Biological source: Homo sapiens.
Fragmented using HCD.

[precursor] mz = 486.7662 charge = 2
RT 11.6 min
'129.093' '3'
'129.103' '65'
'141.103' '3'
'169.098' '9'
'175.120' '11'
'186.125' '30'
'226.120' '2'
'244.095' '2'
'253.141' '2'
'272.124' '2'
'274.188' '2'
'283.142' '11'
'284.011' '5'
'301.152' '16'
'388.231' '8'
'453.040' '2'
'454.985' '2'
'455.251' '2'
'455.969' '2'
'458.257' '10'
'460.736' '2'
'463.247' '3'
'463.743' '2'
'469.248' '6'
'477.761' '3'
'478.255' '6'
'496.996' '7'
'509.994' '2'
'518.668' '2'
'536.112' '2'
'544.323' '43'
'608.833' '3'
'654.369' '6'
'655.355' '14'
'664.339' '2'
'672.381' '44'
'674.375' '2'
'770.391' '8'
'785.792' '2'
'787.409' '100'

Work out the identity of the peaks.
  175.120 y1
  274.188 y2
  388.231 y3
  544.323 y5
  672.381 y6
  787.409 y7
  458.257 y8 2+
  186.125 b2
  301.152 b3
  655.355 y6-NH3
  169.098 b2-NH3
  283.142 b3-H2O
  477.761 p-H2O 2+
  478.255 p-NH3 2+
  244.095 internal-DQ

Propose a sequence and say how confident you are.
- GKDQGVNVR (0.99)

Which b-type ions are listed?
b2 and b3.

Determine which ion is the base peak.
The ion y7 gives the peak at m/z 787.409; it corresponds to the last 7 residues (DQGVNVR), charge 1+.

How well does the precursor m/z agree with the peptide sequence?
The error is +3.1 ppm, given a calculated m/z of 486.7647.